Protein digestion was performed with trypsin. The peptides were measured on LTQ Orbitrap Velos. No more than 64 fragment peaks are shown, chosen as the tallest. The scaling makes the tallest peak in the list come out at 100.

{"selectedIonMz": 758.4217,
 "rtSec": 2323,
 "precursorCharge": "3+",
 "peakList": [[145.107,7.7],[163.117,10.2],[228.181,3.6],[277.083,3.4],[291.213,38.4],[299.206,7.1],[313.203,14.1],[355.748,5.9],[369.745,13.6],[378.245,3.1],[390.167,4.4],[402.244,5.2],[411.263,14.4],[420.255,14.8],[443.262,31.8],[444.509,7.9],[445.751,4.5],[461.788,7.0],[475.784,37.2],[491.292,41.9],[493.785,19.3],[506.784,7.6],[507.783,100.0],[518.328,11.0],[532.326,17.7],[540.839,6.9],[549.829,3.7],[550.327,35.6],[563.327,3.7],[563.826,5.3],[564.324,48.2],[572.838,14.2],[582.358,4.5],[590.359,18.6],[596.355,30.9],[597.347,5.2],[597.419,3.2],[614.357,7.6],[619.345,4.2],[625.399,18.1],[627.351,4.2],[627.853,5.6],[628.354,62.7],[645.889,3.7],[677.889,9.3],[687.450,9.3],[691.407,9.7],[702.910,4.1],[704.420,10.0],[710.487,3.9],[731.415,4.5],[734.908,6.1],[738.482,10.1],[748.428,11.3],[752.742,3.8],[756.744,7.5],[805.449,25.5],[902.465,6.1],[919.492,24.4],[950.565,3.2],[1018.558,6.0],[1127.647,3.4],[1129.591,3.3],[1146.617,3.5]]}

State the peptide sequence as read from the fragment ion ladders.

The 3+ precursor at m/z 758.4217 corresponds to a neutral mass of 2272.243 Da.

Starting from water plus a proton (19.018), the y series reads from the C-terminus:
y1 291.213: +272.195 = K(+144.10)
y2 420.255: +129.042 = E
y3 491.292: +71.037 = A
y4 590.359: +99.067 = V
y5 691.407: +101.048 = T
y6 748.428: +57.021 = G
y7 805.449: +57.021 = G
y8 919.492: +114.043 = N
y9 1018.558: +99.066 = V
y10 1146.617: +128.059 = Q
Gap from the last y ion to MH+: 1126.63 = residues not identified by this step

Reading the b ions from the N-terminus, with a proton (1.007) as the start:
b 625.399: +624.392 = residues not identified by this step
b 738.482: +113.083 = L/I
b 1127.647: +389.165 = residues not identified by this step

Sequence with mass gaps: <624.392>L<389.165>QVNGGTVAEK[+144.1021]. L = Leu or Ile.

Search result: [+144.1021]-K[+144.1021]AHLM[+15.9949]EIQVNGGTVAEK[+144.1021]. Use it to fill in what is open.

[+144.1021]-K[+144.1021]AH accounts for the 624.392 gap (calc. 624.395).
M[+15.9949]EI accounts for the 389.165 gap (calc. 389.162).
The peptide's calculated mass is 2272.257 Da.

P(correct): 0.99
Peak assignments: b6(2+) at 507.783; b8(2+) at 628.354; b7(2+) at 564.324; y3 at 491.292; y1 at 291.213; b5(2+) at 443.262; y7 at 805.449; y8 at 919.492; y4 at 590.359; b3 at 625.399; y2 at 420.255; b3(2+) at 313.203; b4(2+) at 369.745; y6 at 748.428; b4 at 738.482; y5 at 691.407; b9(2+) at 677.889; cleaved tag at 145.107; y8-NH3 at 902.465; b10(2+) at 734.908; y9 at 1018.558; y2-H2O at 402.244; internal LM[+15.9949]E at 390.167; b8-H2O(2+) at 619.345; a4 at 710.487; precursor-NH3(3+) at 752.742; y10 at 1146.617; internal M[+15.9949]E at 277.083; b7 at 1127.647; y10-NH3 at 1129.591; b6-CH4SO at 950.565